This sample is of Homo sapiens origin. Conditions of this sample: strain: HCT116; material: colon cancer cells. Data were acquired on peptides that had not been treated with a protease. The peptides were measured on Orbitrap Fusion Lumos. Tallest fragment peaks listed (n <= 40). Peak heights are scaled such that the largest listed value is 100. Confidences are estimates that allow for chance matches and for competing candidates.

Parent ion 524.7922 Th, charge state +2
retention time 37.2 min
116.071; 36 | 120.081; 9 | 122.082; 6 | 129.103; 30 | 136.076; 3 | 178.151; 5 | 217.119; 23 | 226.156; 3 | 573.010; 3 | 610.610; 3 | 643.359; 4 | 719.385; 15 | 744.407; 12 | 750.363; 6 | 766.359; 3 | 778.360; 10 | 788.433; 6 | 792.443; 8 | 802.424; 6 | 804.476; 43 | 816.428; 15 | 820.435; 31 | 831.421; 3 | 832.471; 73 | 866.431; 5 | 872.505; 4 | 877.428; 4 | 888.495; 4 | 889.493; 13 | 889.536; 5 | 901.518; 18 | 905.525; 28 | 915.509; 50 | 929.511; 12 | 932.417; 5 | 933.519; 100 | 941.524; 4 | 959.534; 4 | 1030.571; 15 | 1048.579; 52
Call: KERASFITP, probability 90%
Mods: none; Elemental formula: C47H77N13O14; Theoretical neutral mass: 1047.5713 Da; Precursor error: -1.4 ppm; Matched intensity: 63%; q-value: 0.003; From protein: C-1-tetrahydrofolate synthase, cytoplasmic (MTHFD1, P11586); Position in protein: 262-270; Precursor neutral mass: 1047.570 Da
Fragment matches:
| m/z | ion |
|---|---|
| 116.071 | y(1) |
| 217.119 | y(2) |
| 719.385 | b(6) |
| 832.471 | b(7) |
| 933.519 | b(8) |
| 915.509 | b(8)-H2O |
| 804.476 | a(7) |
| 905.525 | a(8) |
| 1048.579 | precursor |
| 120.081 | F immonium |
Probable co-eluting peptide: RELPFTKSA (2+, m/z 524.79): b(5) 643.359, b(6) 744.407, b(7) 872.505, b(8) 959.534